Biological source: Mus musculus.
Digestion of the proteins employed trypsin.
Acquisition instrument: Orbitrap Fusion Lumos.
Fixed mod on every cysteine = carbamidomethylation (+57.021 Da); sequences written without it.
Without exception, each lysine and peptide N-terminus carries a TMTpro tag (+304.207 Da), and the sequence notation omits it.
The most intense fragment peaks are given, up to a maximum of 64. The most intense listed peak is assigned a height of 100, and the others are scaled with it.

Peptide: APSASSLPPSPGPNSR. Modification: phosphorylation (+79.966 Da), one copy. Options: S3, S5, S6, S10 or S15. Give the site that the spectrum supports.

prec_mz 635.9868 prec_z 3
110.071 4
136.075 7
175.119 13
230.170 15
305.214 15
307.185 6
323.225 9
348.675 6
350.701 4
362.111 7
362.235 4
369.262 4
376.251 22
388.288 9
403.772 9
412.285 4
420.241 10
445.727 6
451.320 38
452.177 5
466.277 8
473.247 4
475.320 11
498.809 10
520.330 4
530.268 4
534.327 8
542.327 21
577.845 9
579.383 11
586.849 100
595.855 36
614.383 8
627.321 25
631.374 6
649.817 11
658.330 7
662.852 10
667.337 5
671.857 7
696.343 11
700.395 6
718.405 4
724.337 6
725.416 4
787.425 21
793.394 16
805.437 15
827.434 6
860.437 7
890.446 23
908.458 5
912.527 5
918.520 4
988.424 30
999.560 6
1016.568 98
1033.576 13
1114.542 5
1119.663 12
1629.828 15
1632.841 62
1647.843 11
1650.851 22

The observation of b6 at 805.437, b7 at 918.520 and y9 at 988.424 is consistent with S10 and inconsistent with S6. Supporting ion data: b5 at 718.405, b6 at 805.437 and y9 at 988.424. Fit: S10, not S5. S10 fits y4 at 473.247, y5 at 530.268 and y6 at 627.321; the alternative, S15, fails to. The location is S10: APSASSLPPS(ph)PGPNSR.

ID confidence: confident, 99%
Assigned peaks: {"y1": 175.119, "cleaved tag": 305.214, "y7-H3PO4++": 348.675, "int. PPS(ph)": 362.111, "b1": 376.251, "y9-H3PO4++": 445.727, "y4": 473.247, "y5": 530.268, "b3-H2O": 542.327, "y6": 627.321, "b4": 631.374, "y7-H3PO4": 696.343, "b5-H2O": 700.395, "b5": 718.405, "b6-H2O": 787.425, "y8-H3PO4": 793.394, "b6": 805.437, "y9-H3PO4": 890.446, "b7": 918.520, "y9": 988.424}